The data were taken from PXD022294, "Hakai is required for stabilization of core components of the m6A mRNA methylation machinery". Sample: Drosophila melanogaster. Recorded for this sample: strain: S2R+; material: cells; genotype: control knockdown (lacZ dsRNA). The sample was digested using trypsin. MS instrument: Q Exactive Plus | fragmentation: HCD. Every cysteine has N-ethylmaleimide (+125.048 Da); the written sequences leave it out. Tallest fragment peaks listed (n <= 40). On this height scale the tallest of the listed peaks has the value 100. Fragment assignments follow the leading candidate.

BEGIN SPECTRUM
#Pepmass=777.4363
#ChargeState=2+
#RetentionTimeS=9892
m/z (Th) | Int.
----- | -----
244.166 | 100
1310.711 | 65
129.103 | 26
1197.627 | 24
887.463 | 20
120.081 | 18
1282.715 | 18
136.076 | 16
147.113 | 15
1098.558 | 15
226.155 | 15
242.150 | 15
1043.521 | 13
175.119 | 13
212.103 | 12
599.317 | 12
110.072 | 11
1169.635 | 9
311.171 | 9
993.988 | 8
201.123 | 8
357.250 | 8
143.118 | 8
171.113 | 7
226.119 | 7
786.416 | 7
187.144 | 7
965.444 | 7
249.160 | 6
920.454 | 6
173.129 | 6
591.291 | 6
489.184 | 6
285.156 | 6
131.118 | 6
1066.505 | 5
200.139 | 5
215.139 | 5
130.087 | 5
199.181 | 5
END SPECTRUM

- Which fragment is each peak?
  147.113 = y1 +K; 244.166 = y2 +P; 357.250 = y3 +I; 786.416 = b6; 887.463 = b7 +T; 1098.558 = b9 +PN; 1197.627 = b10 +V; 599.317 = b10 2+; 1310.711 = b11 +I; 129.103 = y1-H2O; 130.087 = y1-NH3; 226.155 = y2-H2O; 1169.635 = a10; 1282.715 = a11; 187.144 = internal-LT-CO; 212.103 = internal-PN; 215.139 = internal-LT; 311.171 = internal-PNV; 136.076 = immonium Y

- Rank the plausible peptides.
  [-17.0265]-QRYELLTPNVIPK
Reliability: 99%

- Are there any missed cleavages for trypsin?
  Total missed: 1 (after R2).